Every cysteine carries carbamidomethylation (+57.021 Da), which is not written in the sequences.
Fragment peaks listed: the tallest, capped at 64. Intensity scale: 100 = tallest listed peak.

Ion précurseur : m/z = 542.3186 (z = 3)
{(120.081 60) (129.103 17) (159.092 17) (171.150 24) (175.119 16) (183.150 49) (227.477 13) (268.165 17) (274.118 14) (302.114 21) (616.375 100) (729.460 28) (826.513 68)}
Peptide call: VVDWISVPLGVATLR - 0.90
Chemical formula: C76H125N19O20
Share of listed intensity explained: 69%
Backbone bonds with an ion: 4 of 14
From protein: Ppx/GppA phosphatase (Pden_3989, A1B961)
Organism: Paracoccus denitrificans
Measured neutral mass: 1623.934 Da
Interpreted peaks: 159.09 = imm W; 171.15 = a2; 175.12 = y1; 268.17 = int PLG; 274.12 = int DW-CO; 302.11 = int DW; 616.38 = y6; 729.46 = y7; 826.51 = y8

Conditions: Derived from Paracoccus denitrificans PD1222. Experimental condition: strain: PD1222; material: cells; time: mid-exponential phase; extract: SDS lysate, tryptic peptides (SP3). The digesting enzyme was trypsin. What were the spectra measured on? Q Exactive.